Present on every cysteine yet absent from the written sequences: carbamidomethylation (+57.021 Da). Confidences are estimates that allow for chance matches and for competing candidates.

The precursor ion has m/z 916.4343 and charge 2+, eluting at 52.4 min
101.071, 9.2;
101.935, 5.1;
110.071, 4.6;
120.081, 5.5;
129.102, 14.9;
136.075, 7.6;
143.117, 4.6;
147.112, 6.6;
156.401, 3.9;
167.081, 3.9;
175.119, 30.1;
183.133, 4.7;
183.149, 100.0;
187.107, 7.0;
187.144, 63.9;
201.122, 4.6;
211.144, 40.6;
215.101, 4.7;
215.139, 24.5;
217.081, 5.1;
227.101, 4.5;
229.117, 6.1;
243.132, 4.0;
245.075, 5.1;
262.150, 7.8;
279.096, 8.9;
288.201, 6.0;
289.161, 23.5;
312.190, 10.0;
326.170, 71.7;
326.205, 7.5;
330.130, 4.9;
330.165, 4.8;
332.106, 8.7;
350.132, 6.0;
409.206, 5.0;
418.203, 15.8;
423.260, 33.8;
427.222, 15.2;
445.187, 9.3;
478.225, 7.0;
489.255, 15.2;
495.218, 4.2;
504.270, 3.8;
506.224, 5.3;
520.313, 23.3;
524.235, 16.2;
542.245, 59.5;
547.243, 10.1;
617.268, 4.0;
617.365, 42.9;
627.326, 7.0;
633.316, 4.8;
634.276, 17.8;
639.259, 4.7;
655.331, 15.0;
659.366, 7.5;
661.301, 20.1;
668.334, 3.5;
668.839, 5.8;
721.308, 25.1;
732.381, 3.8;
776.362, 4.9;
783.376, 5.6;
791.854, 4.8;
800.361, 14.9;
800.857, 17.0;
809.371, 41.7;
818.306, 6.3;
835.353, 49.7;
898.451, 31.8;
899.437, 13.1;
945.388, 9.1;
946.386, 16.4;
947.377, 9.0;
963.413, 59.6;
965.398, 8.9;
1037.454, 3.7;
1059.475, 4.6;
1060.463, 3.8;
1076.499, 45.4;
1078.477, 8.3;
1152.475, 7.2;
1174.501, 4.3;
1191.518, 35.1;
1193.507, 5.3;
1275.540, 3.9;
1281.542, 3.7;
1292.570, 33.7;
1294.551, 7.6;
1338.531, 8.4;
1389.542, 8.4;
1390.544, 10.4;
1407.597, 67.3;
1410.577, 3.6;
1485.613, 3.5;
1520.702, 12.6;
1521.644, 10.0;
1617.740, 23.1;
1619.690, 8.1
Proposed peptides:
#1 TLPIDTDIQNSSEENR: 99%
Modified residues: none; Calculated mass: 1830.8595 Da; Explained intensity: 64%; Bond coverage: 14 of 15; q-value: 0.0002; Organism: Homo sapiens; Neutral mass: 1830.854 Da
Annotated peaks: imm. Q = 101.07, y1 = 175.12, int(LP-CO) = 183.15, a2 = 187.14, int(ID-CO) = 201.12, int(LP) = 211.14, b2 = 215.14, int(DT) = 217.08, int(ID) = 229.12, y2 = 289.16, b3 = 312.19, int(PID) = 326.17, int(IDT) = 330.17, int(DTD) = 332.11, y3 = 418.20, int(PIDT) = 427.22, int(PIDTD) = 542.25, y4 = 547.24, y5 = 634.28, int(PIDTDI) = 655.33, y6 = 721.31, y14-H2O(2+) = 800.36, y14-NH3(2+) = 800.86, y14(2+) = 809.37, y7 = 835.35, y8-NH3 = 946.39, y8 = 963.41, y9-NH3 = 1059.48, y9 = 1076.50, y10-NH3 = 1174.50, y10 = 1191.52, y11-NH3 = 1275.54, y11 = 1292.57, y12 = 1407.60, y14 = 1617.74

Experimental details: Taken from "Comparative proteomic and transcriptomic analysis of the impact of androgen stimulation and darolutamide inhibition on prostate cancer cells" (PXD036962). Source organism: Homo sapiens. Sample conditions: strain: VCaP; material: prostate cancer cell line. Protein cleavage by trypsin. The peptide ions were fragmented by HCD; the mass spectrometer was Q Exactive Plus.